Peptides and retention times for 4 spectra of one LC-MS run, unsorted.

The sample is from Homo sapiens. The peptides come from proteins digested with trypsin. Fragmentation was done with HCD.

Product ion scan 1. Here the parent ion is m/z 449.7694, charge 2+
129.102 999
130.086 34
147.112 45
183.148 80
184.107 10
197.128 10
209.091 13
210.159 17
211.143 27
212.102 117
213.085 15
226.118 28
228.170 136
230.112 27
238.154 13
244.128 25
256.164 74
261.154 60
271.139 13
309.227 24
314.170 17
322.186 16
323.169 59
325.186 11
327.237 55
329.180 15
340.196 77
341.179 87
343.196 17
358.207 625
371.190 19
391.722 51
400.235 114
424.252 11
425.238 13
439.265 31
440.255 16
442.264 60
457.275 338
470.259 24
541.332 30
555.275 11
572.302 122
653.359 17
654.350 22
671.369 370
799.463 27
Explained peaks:
- 147.11: y1 +K
- 261.15: y2 +N
- 358.21: y3 +P
- 457.28: y4 +V
- 572.30: y5 +D
- 671.37: y6 +V
- 799.46: y7 +K
- 400.24: y7^2+
- 228.17: b2 +VK
- 327.24: b3 +V
- 442.26: b4 +D
- 541.33: b5 +V
- 129.10: y1-H2O
- 130.09: y1-NH3
- 244.13: y2-NH3
- 340.20: y3-H2O
- 341.18: y3-NH3
- 439.27: y4-H2O
- 555.28: y5-NH3
- 653.36: y6-H2O
- 391.72: y7-NH3^2+
- 210.16: b2-H2O
- 211.14: b2-NH3
- 309.23: b3-H2O
- 424.25: b4-H2O
- 425.24: b4-NH3
- 184.11: int. PN-CO
- 197.13: int. VP
- 212.10: int. PN
- 314.17: int. VDV
- 343.20: int. KVD
Proposed sequence: VKVDVPNK, probability 99%
Elution time: 26.5 minutes

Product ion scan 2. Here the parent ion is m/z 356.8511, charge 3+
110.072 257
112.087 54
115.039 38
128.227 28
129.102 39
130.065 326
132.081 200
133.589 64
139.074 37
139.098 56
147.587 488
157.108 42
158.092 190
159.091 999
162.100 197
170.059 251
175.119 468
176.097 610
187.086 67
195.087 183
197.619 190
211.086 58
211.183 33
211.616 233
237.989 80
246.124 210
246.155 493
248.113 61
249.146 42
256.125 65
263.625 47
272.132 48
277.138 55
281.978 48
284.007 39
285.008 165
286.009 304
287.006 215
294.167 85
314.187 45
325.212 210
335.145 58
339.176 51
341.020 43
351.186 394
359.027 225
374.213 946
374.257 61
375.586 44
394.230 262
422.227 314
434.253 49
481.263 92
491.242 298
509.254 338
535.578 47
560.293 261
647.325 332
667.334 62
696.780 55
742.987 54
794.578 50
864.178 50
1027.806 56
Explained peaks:
- 175.12: y1 +R
- 246.16: y2 +A
- 374.21: y3 +Q
- 560.29: y4 +W
- 647.33: y5 +S
- 294.17: b2 +RH
- 147.59: b2^2+
- 351.19: b3 +G
- 176.10: b3^2+
- 422.23: b4 +A
- 211.62: b4^2+
- 509.25: b5 +S
- 157.11: y1-H2O
- 158.09: y1-NH3
- 277.14: b2-NH3
- 139.07: b2-NH3^2+
- 491.24: b5-H2O
- 246.12: b5-H2O^2+
- 394.23: a4
- 481.26: a5
- 195.09: int. HG
- 110.07: immonium H
- 112.09: immonium R-NH3
- 159.09: immonium W
Proposed sequence: RHGASWQAR, probability 99%
Elution time: 21.6 minutes

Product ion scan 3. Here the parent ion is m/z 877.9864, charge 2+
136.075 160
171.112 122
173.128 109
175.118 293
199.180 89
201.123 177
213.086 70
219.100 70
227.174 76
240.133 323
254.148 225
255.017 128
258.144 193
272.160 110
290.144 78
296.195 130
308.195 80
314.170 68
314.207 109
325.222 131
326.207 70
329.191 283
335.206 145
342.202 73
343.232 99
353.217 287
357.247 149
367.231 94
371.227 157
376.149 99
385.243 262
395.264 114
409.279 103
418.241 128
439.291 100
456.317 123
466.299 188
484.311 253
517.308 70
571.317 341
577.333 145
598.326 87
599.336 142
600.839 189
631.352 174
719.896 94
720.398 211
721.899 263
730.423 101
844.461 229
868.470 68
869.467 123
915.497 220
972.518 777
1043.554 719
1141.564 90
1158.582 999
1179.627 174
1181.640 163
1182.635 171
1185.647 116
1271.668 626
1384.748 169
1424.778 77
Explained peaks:
- 175.12: y1 +R
- 290.14: y2 +D
- 418.24: y3 +K
- 517.31: y4 +V
- 631.35: y5 +N
- 730.42: y6 +V
- 844.46: y7 +N
- 915.50: y8 +A
- 972.52: y9 +G
- 1043.55: y10 +A
- 1158.58: y11 +D
- 1271.67: y12 +I
- 1384.75: y13 +L
- 171.11: b2 +VA
- 258.14: b3 +S
- 371.23: b4 +L
- 484.31: b5 +L
- 1141.56: y11-NH3
- 240.13: b3-H2O
- 353.22: b4-H2O
- 466.30: b5-H2O
- 343.23: a4
- 456.32: a5
- 173.13: int. SL-CO
- 199.18: int. LL-CO
- 201.12: int. SL
- 227.17: int. LL
- 254.15: int. ASL-H2O
- 272.16: int. ASL
- 296.20: int. SLL-H2O
- 314.21: int. SLL
- 342.20: int. LID
- 385.24: int. ASLL
Proposed sequence: VASLLIDAGANVNVKDR, probability 99%
Elution time: 41.7 minutes

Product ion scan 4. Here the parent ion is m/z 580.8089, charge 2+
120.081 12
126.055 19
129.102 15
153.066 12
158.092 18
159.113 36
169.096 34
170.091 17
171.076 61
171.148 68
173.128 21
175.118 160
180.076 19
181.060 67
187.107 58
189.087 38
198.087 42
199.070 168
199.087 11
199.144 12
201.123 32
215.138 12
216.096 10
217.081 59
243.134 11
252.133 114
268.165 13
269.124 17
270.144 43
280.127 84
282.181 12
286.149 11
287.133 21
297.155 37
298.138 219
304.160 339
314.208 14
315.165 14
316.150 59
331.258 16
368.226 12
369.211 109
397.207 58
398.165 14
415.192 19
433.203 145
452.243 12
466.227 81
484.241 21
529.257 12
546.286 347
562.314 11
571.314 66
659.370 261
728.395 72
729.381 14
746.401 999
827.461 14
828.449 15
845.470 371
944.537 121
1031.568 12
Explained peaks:
- 175.12: y1 +R
- 304.16: y2 +E
- 433.20: y3 +E
- 546.29: y4 +L
- 659.37: y5 +L
- 746.40: y6 +S
- 845.47: y7 +V
- 944.54: y8 +V
- 1031.57: y9 +S
- 217.08: b2 +Q(+0.98)S
- 316.15: b3 +V
- 158.09: y1-NH3
- 286.15: y2-H2O
- 287.13: y2-NH3
- 415.19: y3-H2O
- 529.26: y4-NH3
- 728.40: y6-H2O
- 729.38: y6-NH3
- 827.46: y7-H2O
- 828.45: y7-NH3
- 199.07: b2-H2O
- 298.14: b3-H2O
- 397.21: b4-H2O
- 484.24: b5-H2O
- 189.09: a2
- 159.11: int. SV-CO
- 169.10: int. SV-H2O
- 171.15: int. VV-CO
- 173.13: int. SL-CO
- 187.11: int. SV
- 199.14: int. VV
- 201.12: int. SL
- 215.14: int. LE-CO
- 243.13: int. LE
- 314.21: int. SLL
Proposed sequence: Q(+0.98)SVVSLLEER, probability 99%
Elution time: 46.6 minutes